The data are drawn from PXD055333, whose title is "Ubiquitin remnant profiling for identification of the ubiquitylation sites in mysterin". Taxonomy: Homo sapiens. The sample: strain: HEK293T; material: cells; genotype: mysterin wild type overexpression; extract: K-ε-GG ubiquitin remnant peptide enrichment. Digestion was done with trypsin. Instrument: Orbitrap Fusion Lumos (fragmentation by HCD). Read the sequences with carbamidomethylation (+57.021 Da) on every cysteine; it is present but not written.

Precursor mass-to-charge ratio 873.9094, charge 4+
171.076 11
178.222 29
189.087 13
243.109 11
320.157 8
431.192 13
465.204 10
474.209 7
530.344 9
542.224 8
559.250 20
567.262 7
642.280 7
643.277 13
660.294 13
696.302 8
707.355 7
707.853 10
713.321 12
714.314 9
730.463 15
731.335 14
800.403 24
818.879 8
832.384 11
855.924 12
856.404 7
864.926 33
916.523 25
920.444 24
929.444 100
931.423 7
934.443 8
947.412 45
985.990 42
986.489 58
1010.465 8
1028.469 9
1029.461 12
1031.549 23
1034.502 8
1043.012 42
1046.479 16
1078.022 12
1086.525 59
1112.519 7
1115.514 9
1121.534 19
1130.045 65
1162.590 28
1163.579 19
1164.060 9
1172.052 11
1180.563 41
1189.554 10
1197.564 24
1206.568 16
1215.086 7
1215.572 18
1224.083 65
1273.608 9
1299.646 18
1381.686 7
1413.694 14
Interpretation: STNQQTATDVSTSSNIEESVNHMDGESLK[GG]LR (prob. 99%)
Calculated monoisotopic mass: 3491.6070 Da | Precursor mass error: +0.4 ppm | Species: Homo sapiens | Residues the ladder does not order: S1-T2, N3-Q4, S19-V20, G25-E26, S27-L28, K29-R31
Annotation: 171.076 b2-H2O; 189.087 b2; 243.109 internal NQ; 431.192 b4; 530.344 y3; 542.224 b5-NH3; 559.250 b5; 642.280 b6-H2O; 643.277 b6-NH3; 660.294 b6; 707.355 y11++; 707.853 y11++ iso1; 713.321 b7-H2O; 714.314 b7-NH3; 730.463 y5; 731.335 b7; 800.403 y13++; 832.384 b8; 855.924 y14-H2O++; 856.404 y14-NH3++; 864.926 y14++; 916.523 y7; 920.444 y15-H2O++; 929.444 y15++; 947.412 b9; 985.990 y16++; 986.489 y16++ iso1; 1028.469 b10-H2O; 1029.461 b10-NH3; 1031.549 y8; 1034.502 y17-NH3++; 1043.012 y17++; 1046.479 b10; 1078.022 y18-NH3++; 1086.525 y18++; 1115.514 b11-H2O; 1121.534 y19-NH3++; 1130.045 y19++; 1162.590 y9; 1172.052 y20-NH3++; 1180.563 y20++; 1215.086 y21-H2O++; 1215.572 y21-NH3++; 1224.083 y21++; 1273.608 y22++; 1299.646 y10; 1413.694 y11